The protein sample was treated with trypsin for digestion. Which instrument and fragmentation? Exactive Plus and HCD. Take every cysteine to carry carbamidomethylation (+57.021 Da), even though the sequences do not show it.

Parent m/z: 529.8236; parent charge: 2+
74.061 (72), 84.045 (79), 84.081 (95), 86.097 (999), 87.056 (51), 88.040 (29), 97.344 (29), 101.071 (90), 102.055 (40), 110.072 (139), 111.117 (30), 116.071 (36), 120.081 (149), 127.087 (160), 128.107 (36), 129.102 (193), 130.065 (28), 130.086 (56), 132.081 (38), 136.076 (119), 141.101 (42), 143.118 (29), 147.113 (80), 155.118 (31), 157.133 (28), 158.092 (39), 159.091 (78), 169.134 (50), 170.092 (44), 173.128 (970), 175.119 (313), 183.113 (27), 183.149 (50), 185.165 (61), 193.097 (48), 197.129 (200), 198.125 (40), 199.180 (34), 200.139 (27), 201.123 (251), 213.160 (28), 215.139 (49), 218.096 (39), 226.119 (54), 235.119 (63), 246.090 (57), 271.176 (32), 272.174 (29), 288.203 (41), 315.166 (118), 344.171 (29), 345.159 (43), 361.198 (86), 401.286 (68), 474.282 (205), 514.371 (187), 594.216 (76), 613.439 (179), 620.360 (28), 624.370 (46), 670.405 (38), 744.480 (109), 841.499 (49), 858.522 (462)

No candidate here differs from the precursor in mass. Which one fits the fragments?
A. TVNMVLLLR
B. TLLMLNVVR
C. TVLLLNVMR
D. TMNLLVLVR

Which one? A, TVNMVLLLR. Tally of matched b and y ions: 9 for A, 2 for B, 3 for C and 1 for D.

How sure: 99%
Marked peaks: 86.097 (imm(L/I)), 173.128 (a2), 858.522 (y7), 175.119 (y1), 201.123 (b2), 514.371 (y4), 613.439 (y5), 315.166 (b3), 744.480 (y6), 74.061 (a1), 401.286 (y3), 185.165 (int(VL-28)), 246.090 (int(NM)), 87.056 (imm(N)), 841.499 (y7-17), 345.159 (int(VNM)), 288.203 (y2), 218.096 (int(NM-28)), 158.092 (y1-17), 271.176 (y2-17), 213.160 (int(VL)), 183.113 (b2-18)